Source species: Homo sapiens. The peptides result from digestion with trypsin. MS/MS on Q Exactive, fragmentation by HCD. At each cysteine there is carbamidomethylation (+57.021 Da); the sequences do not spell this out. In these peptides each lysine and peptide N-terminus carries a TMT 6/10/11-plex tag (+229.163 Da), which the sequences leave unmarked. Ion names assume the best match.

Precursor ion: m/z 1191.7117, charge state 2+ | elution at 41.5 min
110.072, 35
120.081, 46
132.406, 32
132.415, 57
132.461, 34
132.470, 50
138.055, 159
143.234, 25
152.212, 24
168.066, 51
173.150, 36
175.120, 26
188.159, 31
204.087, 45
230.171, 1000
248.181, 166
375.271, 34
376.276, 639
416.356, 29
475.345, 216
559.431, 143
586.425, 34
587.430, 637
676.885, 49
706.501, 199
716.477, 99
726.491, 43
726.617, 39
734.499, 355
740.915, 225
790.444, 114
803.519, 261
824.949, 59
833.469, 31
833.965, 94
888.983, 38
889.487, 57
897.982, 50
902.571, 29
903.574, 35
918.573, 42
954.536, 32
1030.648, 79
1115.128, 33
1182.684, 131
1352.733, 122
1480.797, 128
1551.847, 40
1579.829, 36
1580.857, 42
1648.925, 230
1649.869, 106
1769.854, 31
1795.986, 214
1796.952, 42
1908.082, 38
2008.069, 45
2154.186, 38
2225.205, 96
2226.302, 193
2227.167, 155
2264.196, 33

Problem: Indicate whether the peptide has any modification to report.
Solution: None to report.

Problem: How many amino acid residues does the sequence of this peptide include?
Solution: Residues: 15.

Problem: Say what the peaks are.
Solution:
  120.081 Imm-F
  230.171 tag ion
  376.276 y1
  475.345 y2
  559.431 a1
  587.430 b1
  676.885 b8 2+
  706.501 a2
  716.477 y4
  734.499 b2
  740.915 b9 2+
  790.444 b10 2+
  803.519 y5
  824.949 y13 2+
  833.965 b11 2+
  888.983 b12-H2O 2+
  889.487 b12-NH3 2+
  897.982 b12 2+
  902.571 y6
  918.573 b4
  954.536 b13 2+
  1030.648 y7
  1182.684 precursor-H2O 2+
  1480.797 b9
  1551.847 y12
  1648.925 y13
  1649.869 b11-NH3
  1795.986 y14
  1908.082 b13

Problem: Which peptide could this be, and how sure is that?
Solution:
1. KFPSGTFEQVSQLVK, 99%

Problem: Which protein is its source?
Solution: Vitamin D-binding protein (GC, P02774), residues 51 to 65.

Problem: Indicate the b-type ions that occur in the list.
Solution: b1, b2, b4, b8, b9, b10, b11, b12 and b13.